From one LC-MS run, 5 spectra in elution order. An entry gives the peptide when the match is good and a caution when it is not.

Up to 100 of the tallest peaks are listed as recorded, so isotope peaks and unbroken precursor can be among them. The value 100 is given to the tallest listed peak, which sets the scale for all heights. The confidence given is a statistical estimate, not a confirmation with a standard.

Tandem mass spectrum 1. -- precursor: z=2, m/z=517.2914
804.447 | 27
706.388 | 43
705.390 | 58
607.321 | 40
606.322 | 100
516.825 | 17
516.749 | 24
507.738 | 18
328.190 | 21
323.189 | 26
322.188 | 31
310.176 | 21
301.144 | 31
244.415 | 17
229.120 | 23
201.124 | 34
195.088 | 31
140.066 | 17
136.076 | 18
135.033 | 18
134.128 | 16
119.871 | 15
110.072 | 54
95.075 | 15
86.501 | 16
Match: EVVVSSVASR as its M+1 isotope (favoured, 75%)
Annotation:
| m/z | ion |
|---|---|
| 606.322 | y6 |
| 705.390 | y7 |
| 804.447 | y8 |
| 229.120 | b2 |
| 328.190 | b3 |
| 310.176 | b3-H2O |
| 201.124 | a2 |
| 607.321 | y6 isotope |
| 706.388 | y7 isotope |

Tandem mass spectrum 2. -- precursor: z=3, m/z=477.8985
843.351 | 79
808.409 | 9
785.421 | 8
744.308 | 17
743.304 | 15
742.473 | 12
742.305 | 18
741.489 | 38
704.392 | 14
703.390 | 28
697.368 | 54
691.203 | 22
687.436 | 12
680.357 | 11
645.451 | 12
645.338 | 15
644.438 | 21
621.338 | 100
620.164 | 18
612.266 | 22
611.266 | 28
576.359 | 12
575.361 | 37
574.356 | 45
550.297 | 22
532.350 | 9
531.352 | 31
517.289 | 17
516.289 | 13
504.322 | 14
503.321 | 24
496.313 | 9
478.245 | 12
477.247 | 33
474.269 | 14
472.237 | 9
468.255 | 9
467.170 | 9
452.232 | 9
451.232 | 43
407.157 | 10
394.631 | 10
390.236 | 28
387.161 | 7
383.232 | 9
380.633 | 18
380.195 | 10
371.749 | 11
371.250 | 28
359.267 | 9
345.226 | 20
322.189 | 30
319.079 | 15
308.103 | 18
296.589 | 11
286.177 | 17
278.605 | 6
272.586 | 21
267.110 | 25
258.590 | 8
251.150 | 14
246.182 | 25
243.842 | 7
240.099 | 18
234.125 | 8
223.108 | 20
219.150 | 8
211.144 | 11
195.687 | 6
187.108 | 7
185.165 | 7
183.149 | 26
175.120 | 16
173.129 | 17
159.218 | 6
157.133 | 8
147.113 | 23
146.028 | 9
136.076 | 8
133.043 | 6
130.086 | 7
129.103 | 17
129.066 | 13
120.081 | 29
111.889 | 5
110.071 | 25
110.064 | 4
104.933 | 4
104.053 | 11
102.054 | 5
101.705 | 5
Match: HEC[Cysteinyl]MAPLTALVK (probable, 85%)
Annotation:
| m/z | ion |
|---|---|
| 147.113 | y1 |
| 246.182 | y2 |
| 359.267 | y3 |
| 531.352 | y5 |
| 644.438 | y6 |
| 741.489 | y7 |
| 371.250 | y7++ |
| 267.110 | b2 |
| 620.164 | b4 |
| 691.203 | b5 |
| 394.631 | b6++ |
| 129.103 | y1-H2O |
| 130.086 | y1-NH3 |
| 286.177 | LTA internal |
| 383.232 | APLT internal |
| 496.313 | PLTAL internal |
| 102.054 | imm. E |
| 104.053 | imm. M |
| 110.071 | imm. H |
| 371.749 | y7++ isotope |

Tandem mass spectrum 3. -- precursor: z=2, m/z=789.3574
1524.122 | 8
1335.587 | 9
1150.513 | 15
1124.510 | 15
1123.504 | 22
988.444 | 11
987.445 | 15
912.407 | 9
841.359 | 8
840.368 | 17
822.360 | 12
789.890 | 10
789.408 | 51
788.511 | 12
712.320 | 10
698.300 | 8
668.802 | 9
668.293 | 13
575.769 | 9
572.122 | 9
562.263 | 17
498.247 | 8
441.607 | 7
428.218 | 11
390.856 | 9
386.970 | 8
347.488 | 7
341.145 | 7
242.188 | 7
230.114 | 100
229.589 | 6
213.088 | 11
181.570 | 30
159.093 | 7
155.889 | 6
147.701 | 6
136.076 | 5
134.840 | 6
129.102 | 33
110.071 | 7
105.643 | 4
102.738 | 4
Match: HVQMESQFYPTPN (probable, 90%)
Annotation:
| m/z | ion |
|---|---|
| 230.114 | y2 |
| 428.218 | y4 |
| 712.320 | b6 |
| 840.368 | b7 |
| 987.445 | b8 |
| 1150.513 | b9 |
| 575.769 | b9++ |
| 213.088 | y2-NH3 |
| 822.360 | b7-H2O |
| 110.071 | imm. H |
| 136.076 | imm. Y |
| 988.444 | b8 isotope |

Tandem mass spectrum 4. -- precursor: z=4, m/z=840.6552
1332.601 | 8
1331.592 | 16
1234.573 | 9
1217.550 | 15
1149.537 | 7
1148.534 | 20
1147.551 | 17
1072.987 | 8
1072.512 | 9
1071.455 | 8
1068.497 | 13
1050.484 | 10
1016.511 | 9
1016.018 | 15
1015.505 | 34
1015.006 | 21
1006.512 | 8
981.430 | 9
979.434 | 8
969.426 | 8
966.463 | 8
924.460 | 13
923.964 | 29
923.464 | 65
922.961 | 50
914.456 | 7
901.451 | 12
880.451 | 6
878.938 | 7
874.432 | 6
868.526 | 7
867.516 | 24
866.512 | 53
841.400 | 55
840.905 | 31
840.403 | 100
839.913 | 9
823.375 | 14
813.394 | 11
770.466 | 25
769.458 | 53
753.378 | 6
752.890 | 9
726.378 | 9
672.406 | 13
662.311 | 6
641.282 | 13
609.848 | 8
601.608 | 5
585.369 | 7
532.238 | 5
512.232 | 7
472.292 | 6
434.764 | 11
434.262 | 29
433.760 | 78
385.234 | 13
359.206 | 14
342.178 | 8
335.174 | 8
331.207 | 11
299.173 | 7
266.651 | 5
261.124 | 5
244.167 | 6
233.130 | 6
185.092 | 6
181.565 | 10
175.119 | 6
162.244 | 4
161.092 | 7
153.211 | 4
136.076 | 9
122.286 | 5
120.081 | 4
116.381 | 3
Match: TSSDSALHTSVMNPSPQDTYPGPTPPSILPSR with a sodium ion in place of a proton (+21.982 Da) (unlocalised) (uncertain, 40%)
Annotation:
| m/z | ion |
|---|---|
| 175.119 | y1 |
| 359.206 | y3 |
| 472.292 | y4 |
| 585.369 | y5 |
| 672.406 | y6 |
| 769.458 | y7 |
| 385.234 | y7++ |
| 866.512 | y8 |
| 433.760 | y8++ |
| 609.848 | y12++ |
| 874.432 | y16++ |
| 922.961 | y17++ |
| 1015.006 | y19++ |
| 1217.550 | b12 |
| 1331.592 | b13 |
| 1071.455 | b20++ |
| 342.178 | y3-NH3 |
| 914.456 | y17-NH3++ |
| 969.426 | b10-H2O |
| 1068.497 | b11-H2O |
| 161.092 | a2 |
| 185.092 | PS internal |
| 233.130 | YP-CO internal |
| 261.124 | YP internal |
| 136.076 | imm. Y |
| 434.262 | y8++ isotope |
| 434.764 | y8++ 2nd isotope |
| 770.466 | y7 isotope |
| 867.516 | y8 isotope |
| 868.526 | y8 2nd isotope |
| 923.464 | y17++ isotope |
| 923.964 | y17++ 2nd isotope |
| 924.460 | y17++ 3rd isotope |
| 1015.505 | y19++ isotope |
| 1332.601 | b13 isotope |

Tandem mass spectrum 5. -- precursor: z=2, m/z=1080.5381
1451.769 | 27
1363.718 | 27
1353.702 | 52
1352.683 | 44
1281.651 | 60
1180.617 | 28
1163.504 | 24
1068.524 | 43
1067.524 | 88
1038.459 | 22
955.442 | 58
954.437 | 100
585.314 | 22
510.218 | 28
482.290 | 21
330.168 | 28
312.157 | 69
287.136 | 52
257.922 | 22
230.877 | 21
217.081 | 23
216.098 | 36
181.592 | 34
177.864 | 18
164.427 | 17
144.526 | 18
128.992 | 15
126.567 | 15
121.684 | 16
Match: DTIYSEVATLISQNESRPH (probable, 90%)
Annotation:
| m/z | ion |
|---|---|
| 954.437 | y8 |
| 1067.524 | y9 |
| 1180.617 | y10 |
| 1281.651 | y11 |
| 1352.683 | y12 |
| 1451.769 | y13 |
| 217.081 | b2 |
| 330.168 | b3 |
| 312.157 | b3-H2O |
| 216.098 | SQ internal |
| 955.442 | y8 isotope |
| 1068.524 | y9 isotope |

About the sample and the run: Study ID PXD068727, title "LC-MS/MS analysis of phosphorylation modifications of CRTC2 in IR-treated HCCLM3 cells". Biological source: Homo sapiens. The study sought interaction partners and phosphorylation sites of CRTC2 after DNA damage. Sample conditions: strain: HCCLM3; material: cells; treatment: ionizing irradiation; extract: CRTC2 pull-down, tryptic digest. Peptides were generated by digestion with trypsin. Fragmentation: HCD; instrument: Orbitrap Eclipse.